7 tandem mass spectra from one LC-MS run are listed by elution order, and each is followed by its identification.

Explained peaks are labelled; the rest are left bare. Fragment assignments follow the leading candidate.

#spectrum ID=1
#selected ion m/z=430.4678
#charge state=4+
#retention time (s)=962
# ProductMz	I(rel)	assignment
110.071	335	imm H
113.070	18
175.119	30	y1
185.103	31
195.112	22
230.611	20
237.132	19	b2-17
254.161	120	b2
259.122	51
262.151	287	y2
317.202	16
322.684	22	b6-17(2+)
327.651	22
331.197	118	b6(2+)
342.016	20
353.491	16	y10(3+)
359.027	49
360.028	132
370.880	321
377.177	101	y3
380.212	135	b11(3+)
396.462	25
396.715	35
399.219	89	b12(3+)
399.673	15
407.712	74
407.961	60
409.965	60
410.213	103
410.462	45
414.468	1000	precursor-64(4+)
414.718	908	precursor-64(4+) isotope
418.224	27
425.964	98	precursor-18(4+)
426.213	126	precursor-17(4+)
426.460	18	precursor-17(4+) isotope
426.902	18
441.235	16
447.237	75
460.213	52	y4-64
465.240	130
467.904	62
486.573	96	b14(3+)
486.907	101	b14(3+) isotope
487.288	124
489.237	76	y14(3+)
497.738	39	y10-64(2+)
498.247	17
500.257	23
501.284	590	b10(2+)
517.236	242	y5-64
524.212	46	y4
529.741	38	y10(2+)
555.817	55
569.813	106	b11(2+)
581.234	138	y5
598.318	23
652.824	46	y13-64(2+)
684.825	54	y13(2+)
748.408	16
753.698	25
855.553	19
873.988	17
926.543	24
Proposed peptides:
  PRPPGRPVSGHGM(+15.99)DSR: confident
Error: -0.6 ppm | From protein: Dual specificity mitogen-activated protein kinase kinase 2 (MAP2K2, P36507)

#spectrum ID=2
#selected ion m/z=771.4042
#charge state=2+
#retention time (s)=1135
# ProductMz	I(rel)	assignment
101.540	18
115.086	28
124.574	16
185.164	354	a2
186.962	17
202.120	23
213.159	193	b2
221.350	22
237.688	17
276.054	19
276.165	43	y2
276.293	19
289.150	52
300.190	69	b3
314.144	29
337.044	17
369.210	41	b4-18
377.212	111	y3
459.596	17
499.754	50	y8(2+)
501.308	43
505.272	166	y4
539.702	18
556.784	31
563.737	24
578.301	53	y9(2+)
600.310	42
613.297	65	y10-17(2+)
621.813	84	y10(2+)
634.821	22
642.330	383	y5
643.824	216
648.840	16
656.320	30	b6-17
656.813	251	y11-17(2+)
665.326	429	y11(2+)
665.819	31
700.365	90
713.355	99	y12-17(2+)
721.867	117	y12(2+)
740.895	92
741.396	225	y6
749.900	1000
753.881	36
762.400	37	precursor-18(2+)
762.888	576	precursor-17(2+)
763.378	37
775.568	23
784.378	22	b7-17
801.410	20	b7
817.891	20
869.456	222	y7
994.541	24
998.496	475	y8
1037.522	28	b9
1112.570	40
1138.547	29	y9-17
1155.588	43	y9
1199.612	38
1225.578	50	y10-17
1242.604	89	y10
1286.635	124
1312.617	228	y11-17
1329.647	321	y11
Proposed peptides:
  VISSR(+0.98)EQVHQTTR: confident
Error: -1.2 ppm | From protein: Keratin, type I cytoskeletal 17 (KRT17, Q04695)

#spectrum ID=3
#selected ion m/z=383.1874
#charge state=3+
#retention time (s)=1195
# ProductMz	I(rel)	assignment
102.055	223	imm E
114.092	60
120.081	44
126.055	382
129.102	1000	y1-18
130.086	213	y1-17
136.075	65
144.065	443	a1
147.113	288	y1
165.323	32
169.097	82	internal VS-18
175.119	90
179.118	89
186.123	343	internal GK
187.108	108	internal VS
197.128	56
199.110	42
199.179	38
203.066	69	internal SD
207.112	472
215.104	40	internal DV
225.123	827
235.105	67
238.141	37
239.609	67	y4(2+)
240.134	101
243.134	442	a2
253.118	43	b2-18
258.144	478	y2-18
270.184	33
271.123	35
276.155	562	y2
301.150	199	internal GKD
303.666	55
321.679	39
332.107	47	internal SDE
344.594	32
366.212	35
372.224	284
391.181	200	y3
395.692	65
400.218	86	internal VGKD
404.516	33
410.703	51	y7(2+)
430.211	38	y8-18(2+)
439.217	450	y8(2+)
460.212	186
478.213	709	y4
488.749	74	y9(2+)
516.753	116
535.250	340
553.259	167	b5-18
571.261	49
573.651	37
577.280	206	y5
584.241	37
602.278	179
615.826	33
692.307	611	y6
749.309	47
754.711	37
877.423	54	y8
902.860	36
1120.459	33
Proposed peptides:
  (+42.01)-EVGKDVSDEK: confident
Error: -0.1 ppm | From protein: Citrate synthase, mitochondrial (CS, O75390)

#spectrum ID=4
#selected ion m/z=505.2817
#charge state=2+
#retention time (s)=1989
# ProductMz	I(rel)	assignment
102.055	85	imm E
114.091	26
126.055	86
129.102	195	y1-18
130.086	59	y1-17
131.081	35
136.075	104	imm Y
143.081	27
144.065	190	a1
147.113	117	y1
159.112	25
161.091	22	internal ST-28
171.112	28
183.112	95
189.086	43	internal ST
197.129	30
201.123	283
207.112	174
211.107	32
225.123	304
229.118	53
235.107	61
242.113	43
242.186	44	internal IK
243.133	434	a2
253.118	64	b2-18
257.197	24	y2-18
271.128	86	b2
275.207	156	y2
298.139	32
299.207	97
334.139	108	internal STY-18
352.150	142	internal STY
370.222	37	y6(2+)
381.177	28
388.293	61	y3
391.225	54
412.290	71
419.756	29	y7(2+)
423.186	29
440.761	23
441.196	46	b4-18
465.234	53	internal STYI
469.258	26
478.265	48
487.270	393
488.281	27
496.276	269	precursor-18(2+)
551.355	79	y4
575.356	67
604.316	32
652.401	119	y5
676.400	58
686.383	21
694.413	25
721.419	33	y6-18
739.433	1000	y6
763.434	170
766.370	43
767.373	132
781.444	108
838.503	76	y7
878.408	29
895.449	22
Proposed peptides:
  (+42.01)-EVSTYIKK: confident
Error: -0.3 ppm

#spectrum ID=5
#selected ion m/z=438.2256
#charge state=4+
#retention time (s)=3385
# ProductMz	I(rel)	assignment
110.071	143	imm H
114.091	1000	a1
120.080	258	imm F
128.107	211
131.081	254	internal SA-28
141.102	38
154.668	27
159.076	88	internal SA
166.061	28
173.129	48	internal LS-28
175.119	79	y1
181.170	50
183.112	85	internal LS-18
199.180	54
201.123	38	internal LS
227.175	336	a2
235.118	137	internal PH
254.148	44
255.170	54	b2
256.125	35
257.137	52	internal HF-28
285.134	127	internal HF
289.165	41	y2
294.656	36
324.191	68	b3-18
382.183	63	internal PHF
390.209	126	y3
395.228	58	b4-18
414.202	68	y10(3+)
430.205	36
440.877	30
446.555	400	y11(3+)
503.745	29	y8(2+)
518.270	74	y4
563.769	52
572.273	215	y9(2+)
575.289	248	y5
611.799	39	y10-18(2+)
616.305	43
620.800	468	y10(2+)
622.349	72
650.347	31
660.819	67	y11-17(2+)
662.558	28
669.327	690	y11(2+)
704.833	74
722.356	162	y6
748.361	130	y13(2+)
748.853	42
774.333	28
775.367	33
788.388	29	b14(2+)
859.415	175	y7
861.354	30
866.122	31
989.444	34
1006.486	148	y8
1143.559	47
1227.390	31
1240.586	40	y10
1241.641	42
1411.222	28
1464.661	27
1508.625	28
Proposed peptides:
  (+42.01)-VLSAPPHFHFGQTNR: confident
Error: -0.8 ppm | From protein: Elongation factor 1-gamma (EEF1G, P26641)

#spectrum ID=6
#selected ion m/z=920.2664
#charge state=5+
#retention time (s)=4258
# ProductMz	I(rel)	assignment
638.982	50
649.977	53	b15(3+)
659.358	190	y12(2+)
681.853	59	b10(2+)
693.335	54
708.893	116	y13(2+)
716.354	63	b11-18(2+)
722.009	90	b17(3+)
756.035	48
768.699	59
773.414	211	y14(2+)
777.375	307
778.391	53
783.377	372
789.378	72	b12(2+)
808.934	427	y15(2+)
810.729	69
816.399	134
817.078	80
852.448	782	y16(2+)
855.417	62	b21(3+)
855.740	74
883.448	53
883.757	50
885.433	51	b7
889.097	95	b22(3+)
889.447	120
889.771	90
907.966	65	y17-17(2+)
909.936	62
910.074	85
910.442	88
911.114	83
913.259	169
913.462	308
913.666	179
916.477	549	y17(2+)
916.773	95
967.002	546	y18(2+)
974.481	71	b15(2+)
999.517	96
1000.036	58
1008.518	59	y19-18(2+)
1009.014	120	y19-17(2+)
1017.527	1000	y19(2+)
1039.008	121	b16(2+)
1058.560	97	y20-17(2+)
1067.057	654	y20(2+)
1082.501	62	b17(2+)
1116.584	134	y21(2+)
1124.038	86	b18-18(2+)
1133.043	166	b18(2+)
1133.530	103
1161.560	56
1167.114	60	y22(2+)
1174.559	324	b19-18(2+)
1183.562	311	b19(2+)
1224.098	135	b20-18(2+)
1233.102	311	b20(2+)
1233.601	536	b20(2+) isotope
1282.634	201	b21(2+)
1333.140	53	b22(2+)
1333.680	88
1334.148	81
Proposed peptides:
  KNREELDKYWSQQIEESTTVVTTQSAEVGAAETTLTELRR: probable
Error: +0.3 ppm | From protein: Keratin, type I cytoskeletal 18 (KRT18, P05783)

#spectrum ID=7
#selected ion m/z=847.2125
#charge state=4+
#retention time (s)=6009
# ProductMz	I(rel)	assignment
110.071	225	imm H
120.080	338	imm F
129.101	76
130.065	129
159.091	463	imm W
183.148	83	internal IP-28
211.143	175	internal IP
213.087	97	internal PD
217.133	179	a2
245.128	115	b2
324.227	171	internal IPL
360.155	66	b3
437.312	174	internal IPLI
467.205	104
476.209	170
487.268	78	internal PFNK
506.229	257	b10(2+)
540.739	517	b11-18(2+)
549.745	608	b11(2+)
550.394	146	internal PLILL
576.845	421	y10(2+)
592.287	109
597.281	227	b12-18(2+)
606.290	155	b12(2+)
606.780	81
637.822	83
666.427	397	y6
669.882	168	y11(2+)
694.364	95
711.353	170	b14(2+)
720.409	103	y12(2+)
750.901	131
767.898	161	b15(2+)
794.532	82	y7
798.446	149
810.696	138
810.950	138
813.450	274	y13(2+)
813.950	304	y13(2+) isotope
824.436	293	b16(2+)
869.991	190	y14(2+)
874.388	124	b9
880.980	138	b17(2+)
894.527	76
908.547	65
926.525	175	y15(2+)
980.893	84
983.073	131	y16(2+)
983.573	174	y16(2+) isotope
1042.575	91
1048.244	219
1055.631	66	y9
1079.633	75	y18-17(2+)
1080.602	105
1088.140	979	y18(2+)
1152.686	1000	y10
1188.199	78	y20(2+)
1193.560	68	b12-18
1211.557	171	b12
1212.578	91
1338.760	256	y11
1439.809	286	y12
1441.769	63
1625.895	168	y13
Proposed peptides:
  FPDSTGTPAHSIPLILLWTWPFNKPIALPR: confident
Error: -5.3 ppm | From protein: 4-galactosyl-N-acetylglucosaminide 3-alpha-L-fucosyltransferase FUT6 (FUT6, P51993)

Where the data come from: The sample derives from Homo sapiens. Proteins were cut into peptides with trypsin. Fragmentation used: HCD.